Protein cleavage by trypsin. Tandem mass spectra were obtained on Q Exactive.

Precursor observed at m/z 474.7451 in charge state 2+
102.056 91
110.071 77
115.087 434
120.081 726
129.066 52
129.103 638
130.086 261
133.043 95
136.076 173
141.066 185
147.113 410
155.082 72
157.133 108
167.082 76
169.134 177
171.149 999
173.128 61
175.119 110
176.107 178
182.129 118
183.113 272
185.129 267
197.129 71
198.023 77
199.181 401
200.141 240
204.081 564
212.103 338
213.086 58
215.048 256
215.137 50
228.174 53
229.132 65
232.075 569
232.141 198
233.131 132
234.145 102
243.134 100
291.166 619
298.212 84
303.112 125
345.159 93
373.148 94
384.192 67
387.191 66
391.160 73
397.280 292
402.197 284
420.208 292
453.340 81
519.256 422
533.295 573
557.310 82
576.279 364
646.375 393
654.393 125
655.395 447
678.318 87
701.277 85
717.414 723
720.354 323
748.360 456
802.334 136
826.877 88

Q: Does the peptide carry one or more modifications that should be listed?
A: Yes, modified as follows: carbamidomethylation on C2.

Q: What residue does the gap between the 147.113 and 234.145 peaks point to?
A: With a residue mass of 87.032, serine (S) matches the gap of 87.032.

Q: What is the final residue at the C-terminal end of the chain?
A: Lysine, symbol K.

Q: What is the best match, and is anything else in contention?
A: AC(cam)ALLEGSK (very strong)

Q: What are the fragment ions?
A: 717.414 = y7, 129.103 = y1-H2O, 291.166 = y3, 533.295 = y5, 232.075 = b2, 204.081 = a2, 147.113 = y1, 646.375 = y6, 420.208 = y4, 402.197 = y4-H2O, 130.086 = y1-NH3, 303.112 = b3, 234.145 = y2, 133.043 = imm C(cam), 345.159 = internal C(cam)AL, 102.056 = imm E, 298.212 = internal ALL